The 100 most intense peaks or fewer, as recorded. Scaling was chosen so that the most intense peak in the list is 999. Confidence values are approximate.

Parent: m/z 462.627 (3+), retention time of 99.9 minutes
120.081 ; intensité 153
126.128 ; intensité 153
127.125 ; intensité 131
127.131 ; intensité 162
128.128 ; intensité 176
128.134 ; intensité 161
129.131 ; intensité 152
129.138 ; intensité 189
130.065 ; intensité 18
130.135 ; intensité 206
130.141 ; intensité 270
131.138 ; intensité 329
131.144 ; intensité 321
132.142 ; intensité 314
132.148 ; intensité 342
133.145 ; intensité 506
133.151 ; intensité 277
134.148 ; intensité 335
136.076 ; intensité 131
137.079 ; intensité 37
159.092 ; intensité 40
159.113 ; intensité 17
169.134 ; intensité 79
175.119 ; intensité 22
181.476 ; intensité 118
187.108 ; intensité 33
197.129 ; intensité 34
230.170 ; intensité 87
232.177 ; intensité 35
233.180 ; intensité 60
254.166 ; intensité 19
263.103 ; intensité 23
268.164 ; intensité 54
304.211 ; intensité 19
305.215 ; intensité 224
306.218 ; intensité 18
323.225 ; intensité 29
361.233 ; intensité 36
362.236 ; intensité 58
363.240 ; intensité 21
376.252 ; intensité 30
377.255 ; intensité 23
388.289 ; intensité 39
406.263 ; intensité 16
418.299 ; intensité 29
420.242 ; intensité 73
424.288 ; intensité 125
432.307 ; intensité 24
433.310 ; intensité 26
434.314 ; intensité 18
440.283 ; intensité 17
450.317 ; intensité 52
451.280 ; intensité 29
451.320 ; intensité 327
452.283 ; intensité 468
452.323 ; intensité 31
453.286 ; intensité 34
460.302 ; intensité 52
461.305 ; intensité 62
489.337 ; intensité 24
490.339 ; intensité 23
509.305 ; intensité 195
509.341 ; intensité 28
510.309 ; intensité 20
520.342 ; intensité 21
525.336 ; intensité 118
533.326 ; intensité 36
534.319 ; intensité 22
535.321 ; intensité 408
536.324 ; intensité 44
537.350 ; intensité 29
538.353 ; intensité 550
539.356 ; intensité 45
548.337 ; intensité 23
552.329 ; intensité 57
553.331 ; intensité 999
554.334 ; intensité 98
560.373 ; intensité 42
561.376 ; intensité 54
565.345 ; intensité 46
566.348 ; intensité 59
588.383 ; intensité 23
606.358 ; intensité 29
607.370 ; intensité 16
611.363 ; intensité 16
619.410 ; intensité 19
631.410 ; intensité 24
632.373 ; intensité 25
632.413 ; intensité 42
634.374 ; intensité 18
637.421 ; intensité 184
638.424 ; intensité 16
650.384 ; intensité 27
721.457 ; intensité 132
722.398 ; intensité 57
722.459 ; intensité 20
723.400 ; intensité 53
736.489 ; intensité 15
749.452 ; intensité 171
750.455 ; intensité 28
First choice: (+304.21)-FTPVVSK(+304.21)
Certainty: very high
Elemental formula: C53[13C]14H110N10[15N]4O16; Calculated monoisotopic mass: 1384.8575 Da; Bond coverage: 6 of 6; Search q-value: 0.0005; Organism: Mus musculus; Neutral mass: 1384.859 Da
Peak labels: 451.32 [y1], 538.35 [y2], 637.42 [y3], 736.49 [y4], 452.28 [b1], 553.33 [b2], 650.38 [b3], 749.45 [b4], 433.31 [y1-H2O], 520.34 [y2-H2O], 619.41 [y3-H2O], 535.32 [b2-H2O], 632.37 [b3-H2O], 424.29 [a1], 525.34 [a2], 721.46 [a4], 159.11 [internal VS-CO], 169.13 [internal PV-CO], 187.11 [internal VS], 197.13 [internal PV], 120.08 [F immonium], 305.22 [whole tag], 126.13 [reporter], 127.13 [reporter], 127.13 [reporter], 128.13 [reporter], 128.13 [reporter], 129.13 [reporter], 129.14 [reporter], 130.14 [reporter], 130.14 [reporter], 131.14 [reporter], 131.14 [reporter], 132.14 [reporter], 132.15 [reporter], 133.15 [reporter], 133.15 [reporter], 134.15 [reporter], 306.22 [whole tag isotope], 452.32 [y1 isotope], 453.29 [b1 isotope], 536.32 [b2-H2O isotope], 539.36 [y2 isotope], 554.33 [b2 isotope], 638.42 [y3 isotope], 722.46 [a4 isotope], 750.46 [b4 isotope]

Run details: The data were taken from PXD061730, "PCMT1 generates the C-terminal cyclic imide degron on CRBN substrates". Species listed for the study: Homo sapiens and Mus musculus. Enzyme: trypsin. Instrument: Orbitrap Eclipse, HCD.